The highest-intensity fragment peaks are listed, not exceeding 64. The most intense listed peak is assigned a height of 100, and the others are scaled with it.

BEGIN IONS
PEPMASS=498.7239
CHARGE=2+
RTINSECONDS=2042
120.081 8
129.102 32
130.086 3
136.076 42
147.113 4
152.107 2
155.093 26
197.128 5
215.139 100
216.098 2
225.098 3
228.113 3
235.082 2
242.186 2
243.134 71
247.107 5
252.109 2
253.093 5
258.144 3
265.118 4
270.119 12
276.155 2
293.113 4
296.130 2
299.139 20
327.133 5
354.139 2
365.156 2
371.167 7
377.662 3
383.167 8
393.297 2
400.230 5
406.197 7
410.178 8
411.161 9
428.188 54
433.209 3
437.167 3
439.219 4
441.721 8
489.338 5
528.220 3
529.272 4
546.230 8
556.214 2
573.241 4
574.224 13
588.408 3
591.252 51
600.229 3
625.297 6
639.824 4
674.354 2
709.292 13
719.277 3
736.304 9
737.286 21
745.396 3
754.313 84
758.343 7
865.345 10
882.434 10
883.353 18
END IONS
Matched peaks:
* 270.119 = y(2)
* 371.167 = y(3)
* 428.188 = y(4)
* 591.252 = y(5)
* 296.130 = y(5)^2+
* 754.313 = y(6)
* 377.662 = y(6)^2+
* 883.353 = y(7)
* 243.134 = b(2)
* 406.197 = b(3)
* 252.109 = y(2)-H2O
* 253.093 = y(2)-NH3
* 354.139 = y(3)-NH3
* 410.178 = y(4)-H2O
* 411.161 = y(4)-NH3
* 573.241 = y(5)-H2O
* 574.224 = y(5)-NH3
* 736.304 = y(6)-H2O
* 737.286 = y(6)-NH3
* 865.345 = y(7)-H2O
* 215.139 = a(2)
* 216.098 = internal TN
* 265.118 = internal EY-CO
* 293.113 = internal EY
* 299.139 = internal YY-CO
* 327.133 = internal YY
* 136.076 = Y immonium
Peptide matches:
- LEYYGTNH: 99%
PTMs: none; Calculated monoisotopic mass: 995.4349 Da; Bond coverage: 6 of 7; Measured neutral mass: 995.433 Da

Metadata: Conditions of this sample: organism: Lactiplantibacillus plantarum; strain: PCM 2675; material: extracellular vesicles; medium: MRS agar. Proteins were cut into peptides with trypsin. Measured on Q Exactive HF.